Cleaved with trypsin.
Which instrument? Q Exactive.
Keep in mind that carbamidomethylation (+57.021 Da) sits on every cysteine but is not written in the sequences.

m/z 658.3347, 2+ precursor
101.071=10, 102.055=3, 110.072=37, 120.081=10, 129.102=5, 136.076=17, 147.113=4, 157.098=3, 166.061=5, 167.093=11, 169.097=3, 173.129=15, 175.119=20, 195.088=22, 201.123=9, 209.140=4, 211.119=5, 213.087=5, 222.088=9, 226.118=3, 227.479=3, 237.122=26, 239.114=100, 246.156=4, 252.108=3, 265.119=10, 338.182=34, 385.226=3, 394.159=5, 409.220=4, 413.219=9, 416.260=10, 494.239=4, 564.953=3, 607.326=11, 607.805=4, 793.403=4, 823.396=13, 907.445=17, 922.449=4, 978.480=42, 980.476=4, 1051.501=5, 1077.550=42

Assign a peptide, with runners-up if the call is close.
THVANWITSMR
Estimated confidence: very high

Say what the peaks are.
110.072 is immonium H, 175.119 is y1+, 211.119 is a2+, 239.114 is b2+, 338.182 is b3+, 409.220 is b4+, 494.239 is y4+, 607.326 is y5+, 607.805 is y10++, 793.403 is y6+, 907.445 is y7+, 978.480 is y8+, 1077.550 is y9+